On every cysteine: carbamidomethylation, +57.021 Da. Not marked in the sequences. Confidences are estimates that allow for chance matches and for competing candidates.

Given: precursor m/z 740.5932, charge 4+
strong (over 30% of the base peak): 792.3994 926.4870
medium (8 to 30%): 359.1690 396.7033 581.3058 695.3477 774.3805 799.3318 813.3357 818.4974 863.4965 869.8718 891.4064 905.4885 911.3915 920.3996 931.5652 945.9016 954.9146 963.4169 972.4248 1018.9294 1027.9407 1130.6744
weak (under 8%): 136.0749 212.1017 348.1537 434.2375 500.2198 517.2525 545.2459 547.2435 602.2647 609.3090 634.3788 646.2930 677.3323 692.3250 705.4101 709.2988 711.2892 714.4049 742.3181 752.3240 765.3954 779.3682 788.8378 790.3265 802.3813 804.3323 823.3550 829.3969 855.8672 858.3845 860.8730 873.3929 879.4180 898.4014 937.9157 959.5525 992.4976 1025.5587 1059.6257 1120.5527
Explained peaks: 792.3994 (y6), 869.8718 (b15++), 911.3915 (b16-H2O++), 695.3477 (y5), 813.3357 (b14++), 1027.9407 (b18++), 396.7033 (y6++), 954.9146 (b17-H2O++), 359.1690 (PNF internal), 1018.9294 (b18-H2O++), 581.3058 (y4), 905.4885 (y7), 774.3805 (y6-H2O), 920.3996 (b16++), 804.3323 (b14-H2O++), 545.2459 (PNFW internal), 434.2375 (y3), 860.8730 (b15-H2O++), 136.0749 (Y immonium), 646.2930 (PNFWT internal), 711.2892 (b12++), 212.1017 (PN internal), 677.3323 (y5-H2O)
Interpretation: YGTTYDYEHGPHGFLTSQIPNFWTK
Confidence: probable
Lower-ranked matches: none
Calculated mass: 2958.3613 Da | Mass error: -5.9 ppm | Bond coverage: 9 of 24 | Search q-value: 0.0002 | Protein: Uncharacterized protein (PPAR00522_LOCUS6734, A0A7S0YB30) | Measured neutral mass: 2958.344 Da | Stretches of unproven order: Y1-H12, G13-F14, S17-Q18, W23-K25

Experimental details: The origin of the sample is Polytomella sp. SAG 198.80. Conditions of this sample: strain: SAG 198.80; material: cells; medium: HAP medium with acetate (1 gC/L); time: exponential growth phase. Digestion enzyme: trypsin. Acquisition instrument: Q Exactive HF.